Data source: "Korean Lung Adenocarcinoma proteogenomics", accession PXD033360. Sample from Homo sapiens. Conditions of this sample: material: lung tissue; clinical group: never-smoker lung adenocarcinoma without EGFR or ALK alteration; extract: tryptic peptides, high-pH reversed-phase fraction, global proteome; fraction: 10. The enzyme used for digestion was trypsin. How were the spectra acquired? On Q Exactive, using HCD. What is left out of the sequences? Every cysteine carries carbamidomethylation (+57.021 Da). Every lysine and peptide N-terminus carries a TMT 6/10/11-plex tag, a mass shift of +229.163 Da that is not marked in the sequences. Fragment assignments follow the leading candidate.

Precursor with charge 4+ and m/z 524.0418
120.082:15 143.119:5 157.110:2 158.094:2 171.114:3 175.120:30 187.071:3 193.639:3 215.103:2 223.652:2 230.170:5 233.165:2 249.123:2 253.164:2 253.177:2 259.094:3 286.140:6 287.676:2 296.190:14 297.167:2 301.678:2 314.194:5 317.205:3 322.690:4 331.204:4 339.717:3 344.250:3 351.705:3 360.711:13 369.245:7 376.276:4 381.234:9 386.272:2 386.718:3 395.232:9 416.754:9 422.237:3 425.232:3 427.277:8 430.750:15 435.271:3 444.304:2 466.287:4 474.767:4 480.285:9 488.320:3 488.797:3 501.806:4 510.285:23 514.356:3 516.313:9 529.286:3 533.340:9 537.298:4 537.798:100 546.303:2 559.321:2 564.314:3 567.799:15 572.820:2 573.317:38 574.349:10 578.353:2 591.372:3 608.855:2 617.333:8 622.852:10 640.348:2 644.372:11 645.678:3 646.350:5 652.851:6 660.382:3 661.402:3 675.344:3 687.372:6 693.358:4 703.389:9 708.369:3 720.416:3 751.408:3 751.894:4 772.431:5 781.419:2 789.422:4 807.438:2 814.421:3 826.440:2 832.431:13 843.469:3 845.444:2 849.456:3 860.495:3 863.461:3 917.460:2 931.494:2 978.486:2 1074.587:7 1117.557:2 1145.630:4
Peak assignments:
mz,ion
537.80,b7++
573.32,b8++
175.12,y1
510.29,y8++
120.08,immonium F
567.80,y9++
430.75,b5++
296.19,y4++
360.71,y5++
832.43,y6-NH3
644.37,b3-NH3
622.85,b9++
574.35,y4-NH3
516.31,b2-NH3
395.23,b4++
480.29,b6++
533.34,b2
703.39,y5-NH3
427.28,y3-NH3
617.33,y10++
1074.59,b7
687.37,b10++
652.85,y11++
286.14,int. AVD
772.43,b4-NH3
143.12,int. AV-CO
230.17,intact tag
314.19,y2-NH3
331.20,b3++
322.69,b3-NH3++
751.89,b11++
1145.63,b8
474.77,y7++
661.40,b3
529.29,b7-NH3++
193.64,b1++
591.37,y4
843.47,b5-NH3
171.11,int. AV
564.31,b8-H2O++
259.09,int. EE
425.23,y6++
386.72,b4-NH3++
708.37,y12-NH3++
351.71,y5-H2O++
849.46,y6
860.50,b5
187.07,int. DA
720.42,y5
422.24,b5-NH3++
640.35,b14+++
158.09,y1-NH3
931.49,y7-NH3
546.30,int. EFLR
845.44,y14-H2O++
1117.56,y9-NH3
215.10,int. VD
444.30,y3
386.27,b1
157.11,y1-H2O
287.68,y4-NH3++
Top candidate: RFQQAVDAVEEFLRR (confidence 0.99)
Chemical formula: C90[13C]4H150N27[15N]O26; Share of listed intensity explained: 80%; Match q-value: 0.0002; Taxon: Homo sapiens; Observed mass: 2092.138 Da; Order taken from the database: L13-R14